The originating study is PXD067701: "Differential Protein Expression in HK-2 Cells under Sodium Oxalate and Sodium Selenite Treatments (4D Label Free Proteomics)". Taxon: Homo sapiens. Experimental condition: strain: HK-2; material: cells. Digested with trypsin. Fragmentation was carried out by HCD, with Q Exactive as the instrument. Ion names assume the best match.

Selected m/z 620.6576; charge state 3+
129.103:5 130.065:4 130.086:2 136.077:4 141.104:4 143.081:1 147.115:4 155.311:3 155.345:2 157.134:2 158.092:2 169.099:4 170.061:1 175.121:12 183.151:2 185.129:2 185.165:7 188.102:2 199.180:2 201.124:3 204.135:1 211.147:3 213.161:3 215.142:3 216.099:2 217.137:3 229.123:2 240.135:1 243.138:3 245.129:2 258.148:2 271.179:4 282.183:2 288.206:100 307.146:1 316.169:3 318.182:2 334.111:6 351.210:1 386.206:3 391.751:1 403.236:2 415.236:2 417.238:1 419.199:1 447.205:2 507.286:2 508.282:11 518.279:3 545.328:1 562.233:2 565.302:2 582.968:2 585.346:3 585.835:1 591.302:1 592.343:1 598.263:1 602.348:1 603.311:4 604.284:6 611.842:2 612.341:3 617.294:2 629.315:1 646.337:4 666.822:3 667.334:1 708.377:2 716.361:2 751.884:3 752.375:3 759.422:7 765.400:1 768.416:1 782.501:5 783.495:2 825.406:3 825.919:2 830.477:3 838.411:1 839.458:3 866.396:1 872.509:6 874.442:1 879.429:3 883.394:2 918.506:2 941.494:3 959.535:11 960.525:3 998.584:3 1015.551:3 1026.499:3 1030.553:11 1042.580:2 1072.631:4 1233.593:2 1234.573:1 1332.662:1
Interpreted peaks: y1 +K = 147.12 | y2 +G = 204.14 | y3 +N = 318.18 | y6 +YQV = 708.38 | y11^2+ = 617.29 | y12^2+ +V = 666.82 | y13^2+ +V = 716.36 | y14^2+ +A = 751.88 | y15^2+ +F = 825.41 | b2 +IP = 211.15 | y1-18 = 129.10 | y1-17 = 130.09 | a2 = 183.15 | immonium Y = 136.08
Match: IPFAVVGSDHEYQVNGK
Match probability: 0.85
Monoisotopic mass: 1858.9214 Da | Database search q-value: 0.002 | Protein match: Septin-9 (SEPTIN9, Q9UHD8) | Residues: 495-511 | Taxon: Homo sapiens | Termini: one end was not made by the enzyme